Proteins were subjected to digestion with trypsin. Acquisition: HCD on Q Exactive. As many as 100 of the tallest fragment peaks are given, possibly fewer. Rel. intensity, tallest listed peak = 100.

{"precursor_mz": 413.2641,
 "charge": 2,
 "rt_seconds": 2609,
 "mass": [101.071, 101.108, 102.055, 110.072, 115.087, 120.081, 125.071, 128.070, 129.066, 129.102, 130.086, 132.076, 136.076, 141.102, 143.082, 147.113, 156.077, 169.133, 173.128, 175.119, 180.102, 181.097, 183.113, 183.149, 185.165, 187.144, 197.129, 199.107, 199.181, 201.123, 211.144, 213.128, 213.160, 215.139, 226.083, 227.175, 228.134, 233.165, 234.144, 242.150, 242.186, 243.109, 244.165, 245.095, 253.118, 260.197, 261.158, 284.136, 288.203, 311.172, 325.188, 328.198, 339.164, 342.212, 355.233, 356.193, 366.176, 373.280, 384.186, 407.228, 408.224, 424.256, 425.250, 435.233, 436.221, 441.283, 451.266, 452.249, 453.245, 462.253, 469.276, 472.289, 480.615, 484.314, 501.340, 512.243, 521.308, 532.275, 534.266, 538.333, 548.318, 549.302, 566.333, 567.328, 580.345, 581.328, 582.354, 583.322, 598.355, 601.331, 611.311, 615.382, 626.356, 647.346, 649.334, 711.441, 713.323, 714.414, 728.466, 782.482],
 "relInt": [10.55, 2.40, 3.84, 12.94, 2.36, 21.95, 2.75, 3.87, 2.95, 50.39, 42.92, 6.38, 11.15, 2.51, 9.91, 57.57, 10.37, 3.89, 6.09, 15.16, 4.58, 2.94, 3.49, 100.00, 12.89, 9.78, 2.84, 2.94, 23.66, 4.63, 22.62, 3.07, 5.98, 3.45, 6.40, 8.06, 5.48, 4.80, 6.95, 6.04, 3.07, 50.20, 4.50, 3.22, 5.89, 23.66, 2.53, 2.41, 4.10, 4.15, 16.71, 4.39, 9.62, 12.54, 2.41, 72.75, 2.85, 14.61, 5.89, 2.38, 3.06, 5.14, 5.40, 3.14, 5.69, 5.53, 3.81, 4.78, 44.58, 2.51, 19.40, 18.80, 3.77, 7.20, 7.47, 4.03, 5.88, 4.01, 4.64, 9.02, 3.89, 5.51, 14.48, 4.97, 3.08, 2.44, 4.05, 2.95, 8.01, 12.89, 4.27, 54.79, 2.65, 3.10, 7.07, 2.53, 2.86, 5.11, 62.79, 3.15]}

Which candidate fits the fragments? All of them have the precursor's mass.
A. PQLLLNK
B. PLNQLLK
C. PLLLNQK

Answer B: PLNQLLK. The counts of b and y ions that match are 4 for A, 10 for B and 4 for C.

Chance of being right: 0.99
Explained peaks:
147.11: y1
260.20: y2
373.28: y3
501.34: y4
615.38: y5
728.47: y6
211.14: b2
325.19: b3
453.25: b4
566.33: b5
129.10: y1-H2O
130.09: y1-NH3
242.19: y2-H2O
484.31: y4-NH3
598.36: y5-NH3
711.44: y6-NH3
435.23: b4-H2O
436.22: b4-NH3
548.32: b5-H2O
549.30: b5-NH3
183.15: a2
425.25: a4
538.33: a5
199.18: internal LL-CO
227.18: internal LL
228.13: internal LN
242.15: internal QL
243.11: internal NQ
355.23: internal QLL
356.19: internal LNQ
469.28: internal LNQL
101.07: Imm-Q
101.11: Imm-K